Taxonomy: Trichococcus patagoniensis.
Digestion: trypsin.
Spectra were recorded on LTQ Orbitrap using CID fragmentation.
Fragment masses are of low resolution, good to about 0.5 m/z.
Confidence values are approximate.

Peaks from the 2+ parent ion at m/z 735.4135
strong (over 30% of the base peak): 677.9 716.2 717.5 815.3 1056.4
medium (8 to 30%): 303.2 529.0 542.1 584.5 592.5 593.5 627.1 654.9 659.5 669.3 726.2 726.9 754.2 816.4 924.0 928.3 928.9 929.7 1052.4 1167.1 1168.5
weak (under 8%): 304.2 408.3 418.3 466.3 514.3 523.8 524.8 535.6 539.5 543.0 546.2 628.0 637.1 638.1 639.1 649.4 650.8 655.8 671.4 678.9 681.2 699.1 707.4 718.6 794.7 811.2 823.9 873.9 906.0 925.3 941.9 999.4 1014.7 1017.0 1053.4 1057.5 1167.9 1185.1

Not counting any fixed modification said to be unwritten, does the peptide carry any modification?
No.

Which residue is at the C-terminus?
Arginine, written R.

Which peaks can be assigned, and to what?
303.2 y2 +KR; 418.3 y3 +D; 546.2 y4 +Q; 659.5 y5 +I; 716.2 y6 +G; 815.3 y7 +V; 928.3 y8 +I; 999.4 y9 +A; 1056.4 y10 +G; 592.5 y11 2+ +Q; 677.9 y13 2+ +GI; 542.1 b6; 754.2 b8 +IV; 811.2 b9 +G; 1052.4 b11 +IQ; 637.1 b7-H2O; 638.1 b7-NH3; 627.1 a7; 529.0 y4-NH3 or y10 2+; 726.2 precursor-H2O 2+; 543.0 b6 isotope; 816.4 y7 isotope; 1053.4 b11 isotope; 1057.5 y10 isotope

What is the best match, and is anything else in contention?
1) DGIQGAIVGIQDKR (secure, 99%)

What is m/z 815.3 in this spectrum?
What appears at m/z 815.3 is y7, namely the last 7 residues (VGIQDKR), charge 1+.

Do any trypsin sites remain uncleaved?
1, located after K13.

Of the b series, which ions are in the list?
b6, b8, b9 and b11.